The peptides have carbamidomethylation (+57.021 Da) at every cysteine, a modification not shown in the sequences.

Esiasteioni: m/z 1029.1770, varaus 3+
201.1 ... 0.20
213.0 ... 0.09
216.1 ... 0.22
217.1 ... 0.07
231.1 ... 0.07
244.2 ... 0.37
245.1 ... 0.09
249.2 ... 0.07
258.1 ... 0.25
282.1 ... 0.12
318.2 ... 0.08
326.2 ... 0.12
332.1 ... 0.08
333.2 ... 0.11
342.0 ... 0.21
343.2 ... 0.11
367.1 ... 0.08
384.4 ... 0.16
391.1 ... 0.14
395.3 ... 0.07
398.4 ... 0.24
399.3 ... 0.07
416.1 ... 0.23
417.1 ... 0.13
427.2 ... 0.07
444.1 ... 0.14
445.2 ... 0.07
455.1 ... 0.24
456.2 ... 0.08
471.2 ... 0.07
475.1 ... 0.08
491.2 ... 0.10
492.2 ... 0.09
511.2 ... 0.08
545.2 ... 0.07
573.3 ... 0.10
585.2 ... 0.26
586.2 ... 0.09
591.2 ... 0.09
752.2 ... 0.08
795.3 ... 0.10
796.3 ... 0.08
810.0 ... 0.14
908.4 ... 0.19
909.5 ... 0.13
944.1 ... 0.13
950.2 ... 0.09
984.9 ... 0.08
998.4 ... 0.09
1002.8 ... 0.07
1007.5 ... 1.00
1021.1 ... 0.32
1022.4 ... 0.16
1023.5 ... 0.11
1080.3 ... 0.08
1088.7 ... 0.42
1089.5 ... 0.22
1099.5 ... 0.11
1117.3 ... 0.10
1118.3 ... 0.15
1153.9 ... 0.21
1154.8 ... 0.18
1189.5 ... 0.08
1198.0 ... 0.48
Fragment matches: 333.2 is y3; 491.2 is y5; 367.1 is y7 2+; 511.2 is y13 3+; 810.0 is y14 2+; 1007.5 is y18 2+; 1088.7 is y19 2+; 1153.9 is y20 2+; 1198.0 is y21 2+; 201.1 is b2; 258.1 is b3; 444.1 is b4; 591.2 is b5; 573.3 is b5-H2O; 416.1 is y4-H2O or a4
Peptide: TVGWFTSMYPALISFENHRDELGTSVK - 99%
Modifications: none
Chemical formula: C140H209N35O42S
Theoretical neutral mass: 3084.5015 Da
Precursor mass error: +2.5 ppm
Explained intensity: 37%
Backbone bonds with an ion: 13 of 26
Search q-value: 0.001
Protein's organism: Bacillus subtilis
Measured neutral mass: 3084.509 Da
Stretches of unproven order: T1-V2, P10-I13, F15-D20, E21-L22, G23-T24, S25-K27

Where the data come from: Species of origin: Bacillus subtilis subsp. subtilis NCIB 3610 = ATCC 6051 = DSM 10. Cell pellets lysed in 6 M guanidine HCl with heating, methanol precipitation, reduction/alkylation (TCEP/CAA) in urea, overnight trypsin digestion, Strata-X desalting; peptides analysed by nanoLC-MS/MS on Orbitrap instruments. Proteins were proteolysed with trypsin. Fragmentation was done with HCD. Fragments were measured at unit resolution, so match them within 0.5 m/z.